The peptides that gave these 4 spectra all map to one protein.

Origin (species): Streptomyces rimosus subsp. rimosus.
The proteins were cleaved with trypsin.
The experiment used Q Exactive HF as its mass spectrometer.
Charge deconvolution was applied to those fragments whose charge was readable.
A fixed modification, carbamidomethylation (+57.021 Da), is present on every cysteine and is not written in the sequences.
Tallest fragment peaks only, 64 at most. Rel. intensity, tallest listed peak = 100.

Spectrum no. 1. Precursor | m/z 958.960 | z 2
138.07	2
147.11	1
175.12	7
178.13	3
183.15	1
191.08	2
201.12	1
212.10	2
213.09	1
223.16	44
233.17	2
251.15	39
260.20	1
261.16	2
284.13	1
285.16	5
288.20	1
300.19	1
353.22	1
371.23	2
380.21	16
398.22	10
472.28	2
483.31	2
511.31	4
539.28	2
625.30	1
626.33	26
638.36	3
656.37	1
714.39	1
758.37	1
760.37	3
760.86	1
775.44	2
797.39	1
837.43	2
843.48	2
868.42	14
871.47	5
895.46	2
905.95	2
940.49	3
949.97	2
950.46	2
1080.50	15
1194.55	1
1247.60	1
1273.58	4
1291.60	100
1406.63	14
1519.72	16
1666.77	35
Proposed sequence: HIFLDPNPDAATSYAER
Posterior probability: 99%
Fragment matches:
y1 175.12
y5 625.30
y7 797.39
y8 868.42
y10 1080.50
y11 1194.55
y12 1291.60
y13 1406.63
y14 1519.72
y15 1666.77
b2 251.15
b3 398.22
b4 511.31
b5 626.33
b7 837.43
y12-H2O 1273.58
b3-H2O 380.21
a2 223.16
a4 483.31
int PN 212.10
int DP 213.09
int IF-CO 233.17
int IF 261.16
int PDA 284.13

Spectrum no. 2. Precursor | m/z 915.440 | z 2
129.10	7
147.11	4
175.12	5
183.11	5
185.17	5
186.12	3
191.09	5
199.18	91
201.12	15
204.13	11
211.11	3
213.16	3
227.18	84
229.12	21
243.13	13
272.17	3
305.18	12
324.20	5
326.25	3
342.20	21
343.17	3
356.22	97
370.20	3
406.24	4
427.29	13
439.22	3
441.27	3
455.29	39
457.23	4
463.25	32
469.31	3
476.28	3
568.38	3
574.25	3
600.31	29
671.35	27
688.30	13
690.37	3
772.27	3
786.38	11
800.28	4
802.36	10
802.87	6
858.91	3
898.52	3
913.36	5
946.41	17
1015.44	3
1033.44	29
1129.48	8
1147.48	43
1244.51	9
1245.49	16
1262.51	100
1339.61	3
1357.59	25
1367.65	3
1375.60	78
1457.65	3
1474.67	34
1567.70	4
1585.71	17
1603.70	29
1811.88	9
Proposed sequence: LIEVLDNSCDAHGTTGK
Posterior probability: 99%
Fragment matches:
y1 147.11
y2 204.13
y3 305.18
y4 406.24
y5 463.25
y6 600.31
y7 671.35
y8 786.38
y9 946.41
y10 1033.44
y11 1147.48
y11++ 574.25
y12 1262.51
y13 1375.60
y13++ 688.30
y14 1474.67
y15 1603.70
y15++ 802.36
y16++ 858.91
b2 227.18
b3 356.22
b4 455.29
b5 568.38
b12 1367.65
y1-H2O 129.10
y2-H2O 186.12
y10-H2O 1015.44
y11-H2O 1129.48
y12-H2O 1244.51
y12-NH3 1245.49
y13-H2O 1357.59
y14-NH3 1457.65
y15-H2O 1585.71
a2 199.18
a4 427.29
int VL-CO 185.17
int EV-CO 201.12
int EV-H2O 211.11
int VL 213.16
int EV 229.12
int IE 243.13
int IEV-H2O 324.20
int IEV 342.20
int LDN 343.17
int EVLD 457.23

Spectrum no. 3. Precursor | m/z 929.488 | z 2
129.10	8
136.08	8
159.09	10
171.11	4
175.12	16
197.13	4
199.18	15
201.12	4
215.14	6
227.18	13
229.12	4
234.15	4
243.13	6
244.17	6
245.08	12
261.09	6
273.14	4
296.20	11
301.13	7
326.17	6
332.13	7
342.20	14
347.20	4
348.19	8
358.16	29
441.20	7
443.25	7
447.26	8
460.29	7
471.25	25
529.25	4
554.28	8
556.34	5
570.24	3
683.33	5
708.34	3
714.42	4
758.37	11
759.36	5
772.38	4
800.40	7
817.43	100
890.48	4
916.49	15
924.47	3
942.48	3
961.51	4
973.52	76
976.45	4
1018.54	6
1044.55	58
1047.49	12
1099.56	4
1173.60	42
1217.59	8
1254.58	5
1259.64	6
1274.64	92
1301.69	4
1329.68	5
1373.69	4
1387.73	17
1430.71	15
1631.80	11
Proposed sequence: ILDELTEAGVPMELATR
Posterior probability: 99%
Fragment matches:
y1 175.12
y3 347.20
y4 460.29
y7 817.43
y8 916.49
y9 973.52
y10 1044.55
y11 1173.60
y12 1274.64
y13 1387.73
y15 1631.80
b2 227.18
b3 342.20
b4 471.25
b9 942.48
y7-NH3 800.40
b9-H2O 924.47
a2 199.18
a4 443.25
int VP 197.13
int LD-CO 201.12
int LT 215.14
int LD 229.12
int EL 243.13
int DE 245.08
int ME 261.09
int LDE 358.16

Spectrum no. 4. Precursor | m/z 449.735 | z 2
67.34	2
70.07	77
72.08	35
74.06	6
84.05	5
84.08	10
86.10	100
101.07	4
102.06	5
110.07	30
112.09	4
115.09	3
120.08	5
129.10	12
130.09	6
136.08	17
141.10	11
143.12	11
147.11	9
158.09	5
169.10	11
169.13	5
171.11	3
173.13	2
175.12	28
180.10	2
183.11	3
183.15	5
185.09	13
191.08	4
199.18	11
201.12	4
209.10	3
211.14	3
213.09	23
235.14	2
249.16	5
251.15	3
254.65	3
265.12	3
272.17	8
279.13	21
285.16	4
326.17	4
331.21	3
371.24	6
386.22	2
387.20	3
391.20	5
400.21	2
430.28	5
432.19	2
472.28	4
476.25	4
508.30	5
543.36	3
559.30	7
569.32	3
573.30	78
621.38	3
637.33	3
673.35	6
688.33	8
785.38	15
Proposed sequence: LPDPSVDR
Posterior probability: 98%
Fragment matches:
y1 175.12
y4 476.25
y5 573.30
y6 688.33
y7 785.38
b2 211.14
b3 326.17
y1-NH3 158.09
a2 183.15
int PS 185.09
int PD 213.09
imm(P) 70.07
imm(V) 72.08
imm(L/I) 86.10
imm(R-NH3) 112.09

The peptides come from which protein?
NAD-specific glutamate dehydrogenase (gdhB2, A0ABY3Z564).